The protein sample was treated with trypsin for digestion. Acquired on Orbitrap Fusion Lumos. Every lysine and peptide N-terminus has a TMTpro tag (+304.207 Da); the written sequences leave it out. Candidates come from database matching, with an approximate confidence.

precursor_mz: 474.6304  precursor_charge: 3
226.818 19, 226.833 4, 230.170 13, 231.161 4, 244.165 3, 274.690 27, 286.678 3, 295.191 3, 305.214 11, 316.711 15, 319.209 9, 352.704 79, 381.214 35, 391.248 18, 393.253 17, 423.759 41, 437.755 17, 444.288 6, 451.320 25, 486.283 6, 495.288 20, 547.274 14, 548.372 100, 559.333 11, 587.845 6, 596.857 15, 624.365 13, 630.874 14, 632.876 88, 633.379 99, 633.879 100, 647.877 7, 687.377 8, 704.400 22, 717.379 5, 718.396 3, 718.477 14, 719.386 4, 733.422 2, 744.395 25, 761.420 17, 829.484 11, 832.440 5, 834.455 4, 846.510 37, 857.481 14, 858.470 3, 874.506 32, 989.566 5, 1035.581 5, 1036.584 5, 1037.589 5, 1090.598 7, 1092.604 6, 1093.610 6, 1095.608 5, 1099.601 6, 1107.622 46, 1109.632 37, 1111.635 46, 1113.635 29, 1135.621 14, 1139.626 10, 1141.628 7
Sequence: RQDGIPK (prob. 95%)
Mass error: +3.3 ppm
Observed mass: 1420.869 Da
Matched peaks:
* 451.320 = y1
* 548.372 = y2
* 274.690 = y2++
* 718.477 = y4
* 231.161 = b1++
* 295.191 = b2++
* 704.400 = b3
* 352.704 = b3++
* 761.420 = b4
* 381.214 = b4++
* 874.506 = b5
* 437.755 = b5++
* 486.283 = b6++
* 286.678 = b2-NH3++
* 687.377 = b3-NH3
* 744.395 = b4-NH3
* 857.481 = b5-NH3
* 733.422 = a4
* 846.510 = a5
* 305.214 = tag ion